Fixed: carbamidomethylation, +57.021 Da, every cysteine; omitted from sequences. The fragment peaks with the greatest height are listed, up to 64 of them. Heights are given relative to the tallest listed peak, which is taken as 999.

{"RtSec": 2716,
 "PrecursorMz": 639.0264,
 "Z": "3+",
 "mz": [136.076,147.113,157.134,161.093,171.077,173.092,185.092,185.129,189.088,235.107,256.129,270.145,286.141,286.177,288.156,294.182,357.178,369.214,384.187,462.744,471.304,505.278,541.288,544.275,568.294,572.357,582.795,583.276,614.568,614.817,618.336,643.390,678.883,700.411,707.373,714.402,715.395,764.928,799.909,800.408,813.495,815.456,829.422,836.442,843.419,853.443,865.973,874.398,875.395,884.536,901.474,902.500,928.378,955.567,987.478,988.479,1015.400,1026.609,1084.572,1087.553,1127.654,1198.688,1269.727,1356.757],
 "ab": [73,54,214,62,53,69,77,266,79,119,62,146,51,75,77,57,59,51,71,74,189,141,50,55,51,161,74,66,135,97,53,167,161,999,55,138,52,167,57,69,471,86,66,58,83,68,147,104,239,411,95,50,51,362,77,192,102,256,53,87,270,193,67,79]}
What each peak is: 147.113 -> y1; 157.134 -> a2; 173.092 -> int. AT; 185.129 -> b2; 270.145 -> int. ATP; 286.177 -> b3; 369.214 -> b4-H2O; 471.304 -> y4; 572.357 -> y5; 643.390 -> y6; 678.883 -> y15++; 700.411 -> y7; 714.402 -> y16++; 764.928 -> y17++; 813.495 -> y8; 815.456 -> y18++; 865.973 -> y19++; 884.536 -> y9; 955.567 -> y10; 1026.609 -> y11; 1084.572 -> b13-H2O; 1127.654 -> y12; 1198.688 -> y13; 1269.727 -> y14; 1356.757 -> y15
Candidate sequences:
1. IATTTASAATAAAIGATPRAK (99%)
Modified residues: none
Intensity explained: 63%
Backbone bonds with an ion: 17 of 20
Protein: Nuclear mitotic apparatus protein 1 (NUMA1, Q14980)
Protein's organism: Homo sapiens
Order taken from the database: I1-A2, P18-A20

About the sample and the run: This one is from Homo sapiens. Experimental condition: strain: U2OS; treatment: hydroxyurea; time: 24 h; extract: His10-SUMO-2 conjugate purification (denaturing). Enzyme: trypsin. MS2 fragmentation method: HCD.